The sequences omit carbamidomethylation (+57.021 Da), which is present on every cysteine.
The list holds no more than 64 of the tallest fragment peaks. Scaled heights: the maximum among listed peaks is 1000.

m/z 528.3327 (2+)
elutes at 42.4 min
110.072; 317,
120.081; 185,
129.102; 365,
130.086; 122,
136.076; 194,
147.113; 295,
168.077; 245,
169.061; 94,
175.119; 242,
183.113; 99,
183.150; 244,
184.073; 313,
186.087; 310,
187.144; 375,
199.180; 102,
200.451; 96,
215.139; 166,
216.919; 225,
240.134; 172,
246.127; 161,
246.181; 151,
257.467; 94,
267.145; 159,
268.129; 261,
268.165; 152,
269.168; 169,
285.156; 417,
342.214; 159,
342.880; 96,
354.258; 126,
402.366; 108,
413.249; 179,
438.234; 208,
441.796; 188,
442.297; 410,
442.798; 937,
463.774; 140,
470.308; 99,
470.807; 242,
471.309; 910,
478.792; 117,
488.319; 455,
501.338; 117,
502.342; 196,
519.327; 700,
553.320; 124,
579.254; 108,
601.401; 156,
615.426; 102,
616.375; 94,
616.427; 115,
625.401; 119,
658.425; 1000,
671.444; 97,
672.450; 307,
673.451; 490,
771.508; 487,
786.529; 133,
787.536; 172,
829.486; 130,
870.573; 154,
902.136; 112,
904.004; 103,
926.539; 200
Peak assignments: y5+ (658.425), prec-H2O++ (519.327), y6+ (771.508), y3+ (488.319), b3+ (285.156), y1-H2O+ (129.102), b2+ (186.087), y1+ (147.113), b3-NH3+ (268.129), b2-H2O+ (168.077), b5-NH3+ (438.234), int. GIK[GG] (413.249), b3-H2O+ (267.145), y4+ (601.401), y7+ (870.573), y2+ (246.181), y1-NH3+ (130.086), y3-H2O+ (470.308), b2-NH3+ (169.061)
Interpretation: QGVLGIK[GG]VK
Posterior probability: 0.99
Runners-up: -
Modifications: a diglycine remnant of ubiquitin on K7
Mass error: +0.9 ppm
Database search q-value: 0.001
From protein: 40S ribosomal protein S3 (A0A0F7SFI7)
Species: Phaffia rhodozyma
Order not shown by the fragments: Q1-G2

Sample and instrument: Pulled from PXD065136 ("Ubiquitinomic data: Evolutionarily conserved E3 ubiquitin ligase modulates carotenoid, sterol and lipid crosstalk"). The sample under study is from Phaffia rhodozyma. Experimental condition: strain: CBS 6938; genotype: wild type; material: cells; time: 12 h culture; extract: K-ε-GG ubiquitin remnant peptide enrichment. Digested with trypsin. The measurements used Q Exactive HF-X as the mass spectrometer and HCD for fragmentation.